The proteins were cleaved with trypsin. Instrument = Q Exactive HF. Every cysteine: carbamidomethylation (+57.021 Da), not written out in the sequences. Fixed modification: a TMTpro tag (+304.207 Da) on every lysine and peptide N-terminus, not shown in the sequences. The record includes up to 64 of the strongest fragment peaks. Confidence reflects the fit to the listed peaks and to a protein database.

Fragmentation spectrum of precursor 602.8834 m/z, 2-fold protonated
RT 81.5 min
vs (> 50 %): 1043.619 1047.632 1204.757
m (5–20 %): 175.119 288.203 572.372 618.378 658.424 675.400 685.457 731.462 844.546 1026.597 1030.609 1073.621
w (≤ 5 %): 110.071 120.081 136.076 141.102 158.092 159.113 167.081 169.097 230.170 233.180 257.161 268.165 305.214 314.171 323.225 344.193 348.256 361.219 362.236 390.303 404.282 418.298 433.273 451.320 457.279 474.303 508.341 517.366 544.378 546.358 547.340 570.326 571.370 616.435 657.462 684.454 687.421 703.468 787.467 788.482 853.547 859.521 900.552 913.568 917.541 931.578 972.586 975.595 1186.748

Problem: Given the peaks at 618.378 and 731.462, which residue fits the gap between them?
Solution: They sit 113.084 apart, and that matches leucine or isoleucine (L/I) (residue mass 113.084).

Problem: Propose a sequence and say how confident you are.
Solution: LEALLSVR (good, 90%); IEALLSVR (speculative, 5%)

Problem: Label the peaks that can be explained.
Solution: y1-NH3+ 158.092 | y1+ 175.119 | y2-NH3+ 257.161 | cleaved tag 305.214 | y3-NH3+ 344.193 | y3+ 361.219 | a1+ 390.303 | b1+ 418.298 | y4-NH3+ 457.279 | y4+ 474.303 | b2+ 547.340 | b3+ 618.378 | y6+ 658.424 | a4+ 703.468 | b4+ 731.462 | y7+ 787.467 | b5+ 844.546 | b6-H2O+ 913.568 | b6+ 931.578 | precursor+ 1204.757

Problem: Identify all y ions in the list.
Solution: y1, y3, y4, y6 and y7.

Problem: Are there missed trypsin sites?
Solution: Zero.

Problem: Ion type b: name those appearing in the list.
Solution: b1, b2, b3, b4, b5 and b6.

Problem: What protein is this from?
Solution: Spectrin repeat containing nuclear envelope protein 1 (Syne1, A0ABK0LEP2), residues 3311 to 3318; the same sequence is also encoded elsewhere (other genes: 1).